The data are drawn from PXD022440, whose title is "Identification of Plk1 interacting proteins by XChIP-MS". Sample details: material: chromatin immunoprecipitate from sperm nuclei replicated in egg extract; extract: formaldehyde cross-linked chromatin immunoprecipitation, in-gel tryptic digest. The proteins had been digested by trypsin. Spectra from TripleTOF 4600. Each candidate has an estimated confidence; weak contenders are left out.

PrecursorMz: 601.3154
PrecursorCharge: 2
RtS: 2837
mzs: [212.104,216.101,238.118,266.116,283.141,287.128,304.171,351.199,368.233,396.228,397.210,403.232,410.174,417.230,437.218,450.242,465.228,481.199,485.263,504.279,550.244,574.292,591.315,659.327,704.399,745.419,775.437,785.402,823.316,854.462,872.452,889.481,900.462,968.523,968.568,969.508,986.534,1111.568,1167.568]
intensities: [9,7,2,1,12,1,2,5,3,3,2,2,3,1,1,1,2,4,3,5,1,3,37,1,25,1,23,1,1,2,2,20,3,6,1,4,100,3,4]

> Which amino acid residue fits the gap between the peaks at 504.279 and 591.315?
The residue mass of serine (S) is 87.032, which matches the gap of 87.036.

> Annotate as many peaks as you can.
986.534 (y9); 591.315 (y5); 704.399 (y6); 775.437 (y7); 889.481 (y8); 283.141 (internal-PNA); 212.104 (internal-NP); 216.101 (b2); 968.523 (y9-18); 504.279 (y4); 969.508 (y9-17); 410.174 (b4-17); 396.228 (internal-PNAL); 574.292 (y5-17); 403.232 (y3); 872.452 (y8-17)

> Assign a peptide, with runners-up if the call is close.
1. TNPNALSTVER - almost certain

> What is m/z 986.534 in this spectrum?
m/z 986.534 is labelled y9, which refers to the last 9 residues (PNALSTVER), charge 1+.

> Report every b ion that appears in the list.
b2.

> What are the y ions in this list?
y3, y4, y5, y6, y7, y8 and y9.